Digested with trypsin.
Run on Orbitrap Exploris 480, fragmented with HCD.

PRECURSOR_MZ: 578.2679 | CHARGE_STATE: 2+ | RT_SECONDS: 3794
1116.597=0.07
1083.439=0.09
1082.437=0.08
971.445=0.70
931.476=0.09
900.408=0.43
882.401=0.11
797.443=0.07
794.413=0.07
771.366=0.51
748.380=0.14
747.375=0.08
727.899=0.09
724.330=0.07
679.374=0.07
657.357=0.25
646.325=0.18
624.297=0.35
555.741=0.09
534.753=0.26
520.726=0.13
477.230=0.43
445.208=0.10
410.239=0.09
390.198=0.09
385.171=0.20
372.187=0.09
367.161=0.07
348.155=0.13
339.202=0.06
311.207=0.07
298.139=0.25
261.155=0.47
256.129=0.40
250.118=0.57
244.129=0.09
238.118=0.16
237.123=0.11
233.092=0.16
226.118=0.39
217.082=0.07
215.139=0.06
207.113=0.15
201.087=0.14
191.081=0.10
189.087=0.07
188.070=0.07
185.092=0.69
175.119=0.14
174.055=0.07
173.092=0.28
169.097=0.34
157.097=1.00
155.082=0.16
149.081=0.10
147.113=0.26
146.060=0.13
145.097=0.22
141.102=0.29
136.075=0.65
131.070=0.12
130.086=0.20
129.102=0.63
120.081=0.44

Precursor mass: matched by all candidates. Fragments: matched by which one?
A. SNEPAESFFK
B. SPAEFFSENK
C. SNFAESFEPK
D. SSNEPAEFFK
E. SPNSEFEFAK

B
Tally of matched b and y ions: 2 for A, 12 for B, 2 for C, 2 for D and 4 for E.

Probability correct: 99%
Peaks accounted for:
157.097,a2
971.445,y8
185.092,b2
129.102,y1-H2O
771.366,y6
261.155,y2
120.081,imm(F)
900.408,y7
477.230,y4
256.129,b3
624.297,y5
169.097,PA internal
141.102,PA-CO internal
173.092,AE-CO internal
147.113,y1
534.753,y9++
298.139,PAE internal
385.171,b4
130.086,y1-NH3
238.118,b3-H2O
201.087,AE internal
348.155,AEF internal
882.401,y7-H2O
445.208,PAEF internal
244.129,y2-NH3
390.198,y3
372.187,y3-H2O
189.087,SE-CO internal
217.082,SE internal
367.161,b4-H2O